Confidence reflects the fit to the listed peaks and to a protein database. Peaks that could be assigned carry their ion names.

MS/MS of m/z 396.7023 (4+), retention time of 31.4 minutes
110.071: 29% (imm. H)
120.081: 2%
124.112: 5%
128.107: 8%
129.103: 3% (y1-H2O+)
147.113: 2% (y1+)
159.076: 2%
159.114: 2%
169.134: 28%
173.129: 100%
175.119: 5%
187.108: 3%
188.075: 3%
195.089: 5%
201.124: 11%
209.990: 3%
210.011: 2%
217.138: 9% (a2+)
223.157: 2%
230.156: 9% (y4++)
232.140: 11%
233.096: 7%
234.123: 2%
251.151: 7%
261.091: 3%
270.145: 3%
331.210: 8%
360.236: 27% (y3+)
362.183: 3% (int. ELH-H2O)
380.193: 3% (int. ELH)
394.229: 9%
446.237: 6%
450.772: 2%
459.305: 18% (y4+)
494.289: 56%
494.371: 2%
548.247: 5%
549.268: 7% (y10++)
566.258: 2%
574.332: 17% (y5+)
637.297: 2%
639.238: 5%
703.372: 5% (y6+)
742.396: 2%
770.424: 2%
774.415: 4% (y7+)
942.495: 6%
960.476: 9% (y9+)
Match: LMELHGEAEDVGRK
Confidence: firm, 99%
Alternatives: none
Elemental formula: C66H110N20O23S; Backbone bonds with an ion: 8 of 13; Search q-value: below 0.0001; Source protein: Small ribosomal subunit protein eS1 (BN1205_022930, B9PGG2); Position in protein: 228-241

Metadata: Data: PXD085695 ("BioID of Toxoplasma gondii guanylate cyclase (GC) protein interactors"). The sample was sourced from Toxoplasma gondii RH. Recorded for this sample: strain: RH; material: tachyzoites (purified from human foreskin fibroblasts); treatment: biotin 160 µM; time: 18 h; medium: D10 medium on human foreskin fibroblasts; extract: streptavidin pull-down of biotinylated proteins, on-bead trypsin digest. Digestion: trypsin. Acquisition instrument: Q Exactive.